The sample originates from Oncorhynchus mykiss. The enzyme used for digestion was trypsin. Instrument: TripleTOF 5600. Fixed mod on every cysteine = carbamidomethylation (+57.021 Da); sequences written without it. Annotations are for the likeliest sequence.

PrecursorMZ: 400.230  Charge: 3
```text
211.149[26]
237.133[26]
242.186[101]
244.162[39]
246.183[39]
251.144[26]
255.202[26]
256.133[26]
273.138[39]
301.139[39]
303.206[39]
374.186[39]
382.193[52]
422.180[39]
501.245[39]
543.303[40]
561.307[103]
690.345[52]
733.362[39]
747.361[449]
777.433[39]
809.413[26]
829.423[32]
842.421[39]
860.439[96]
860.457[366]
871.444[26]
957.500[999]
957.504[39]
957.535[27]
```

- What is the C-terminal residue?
  It is lysine (K).

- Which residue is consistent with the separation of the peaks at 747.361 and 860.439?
  The residue matching the gap of 113.078 is leucine or isoleucine (L/I), residue mass 113.084.

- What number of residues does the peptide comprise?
  Its length is 10 residues.

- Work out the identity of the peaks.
  242.19: b2, 374.19: y6++, 543.30: y9++, 561.31: y4, 690.35: y5, 747.36: y6, 842.42: y7-H2O, 860.44: y7, 957.50: y8

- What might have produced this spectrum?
  #1 LKPLGEEERK [0.99]

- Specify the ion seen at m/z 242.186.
  m/z 242.186 corresponds to b2, i.e. the first 2 residues (LK), charge 1+.

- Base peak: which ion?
  That peak, m/z 957.500, is y8: the last 8 residues (PLGEEERK), charge 1+.

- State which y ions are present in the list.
  y4, y5, y6, y7, y8 and y9.

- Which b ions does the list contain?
  b2.